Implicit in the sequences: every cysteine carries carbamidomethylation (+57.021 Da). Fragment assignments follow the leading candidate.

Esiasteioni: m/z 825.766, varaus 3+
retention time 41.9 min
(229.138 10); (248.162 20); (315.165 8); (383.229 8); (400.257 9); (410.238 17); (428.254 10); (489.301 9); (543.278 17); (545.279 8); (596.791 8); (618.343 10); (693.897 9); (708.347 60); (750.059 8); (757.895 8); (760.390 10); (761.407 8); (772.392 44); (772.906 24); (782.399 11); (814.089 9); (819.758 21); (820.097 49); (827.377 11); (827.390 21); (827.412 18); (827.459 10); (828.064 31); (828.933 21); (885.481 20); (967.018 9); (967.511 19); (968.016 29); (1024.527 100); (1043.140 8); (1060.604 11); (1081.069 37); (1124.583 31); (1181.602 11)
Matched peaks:
y2: 248.162
y5: 489.301
y6: 618.343
y13(2+): 708.347
y14(2+): 772.392
y15(2+): 828.933
y16(2+): 885.481
y17(2+): 967.018
y18(2+): 1024.527
y19(2+): 1081.069
y20(2+): 1124.583
y20(3+): 750.059
y21(2+): 1181.602
b3: 315.165
b4: 428.254
b5: 543.278
b9: 1060.604
b13(2+): 757.895
y4-18: 400.257
b4-18: 410.238
p-18(3+): 819.758
p-17(3+): 820.097
Best candidate: LNSIDYLLKPIDEDDLEAAVTK
Assignment confidence: very high
Other candidates: none
Mods: none
Calculated monoisotopic mass: 2474.2792 Da
Backbone bonds with an ion: 13 of 21
Neutral mass: 2474.276 Da
Order not shown by the fragments: P10-E13, D14-L16, A18-V20, T21-K22

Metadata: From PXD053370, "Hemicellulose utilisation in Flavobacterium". Source species: Flavobacterium sp. F52. Proteins were subjected to digestion with trypsin. Instrument used: Orbitrap Fusion.